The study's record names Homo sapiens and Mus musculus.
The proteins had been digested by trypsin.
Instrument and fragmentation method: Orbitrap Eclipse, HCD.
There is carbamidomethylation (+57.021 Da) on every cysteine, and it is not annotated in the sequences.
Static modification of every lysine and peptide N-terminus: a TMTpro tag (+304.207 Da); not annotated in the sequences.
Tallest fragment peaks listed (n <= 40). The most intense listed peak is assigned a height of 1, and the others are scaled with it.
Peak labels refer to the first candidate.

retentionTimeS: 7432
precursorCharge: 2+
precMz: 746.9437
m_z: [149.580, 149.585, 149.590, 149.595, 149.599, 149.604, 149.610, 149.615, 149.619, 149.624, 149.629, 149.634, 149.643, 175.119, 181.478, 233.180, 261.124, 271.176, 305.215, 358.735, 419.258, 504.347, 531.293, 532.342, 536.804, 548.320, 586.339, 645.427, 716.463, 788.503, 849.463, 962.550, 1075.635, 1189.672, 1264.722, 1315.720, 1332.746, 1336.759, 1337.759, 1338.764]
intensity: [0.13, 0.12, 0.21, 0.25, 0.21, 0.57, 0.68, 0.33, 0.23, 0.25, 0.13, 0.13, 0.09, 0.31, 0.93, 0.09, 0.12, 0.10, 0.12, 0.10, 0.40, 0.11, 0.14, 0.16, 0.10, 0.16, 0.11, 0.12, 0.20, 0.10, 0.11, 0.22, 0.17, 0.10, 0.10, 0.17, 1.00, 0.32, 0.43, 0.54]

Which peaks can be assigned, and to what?
175.12 [y1+]; 548.32 [y4+]; 419.26 [b1+]; 532.34 [b2+]; 645.43 [b3+]; 716.46 [b4+]; 271.18 [y2-NH3+]; 531.29 [y4-NH3+]; 504.35 [a2+]; 305.22 [intact tag]

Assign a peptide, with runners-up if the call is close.
NILAAASPYIR
Confidence: firm

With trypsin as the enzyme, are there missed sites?
Zero missed sites.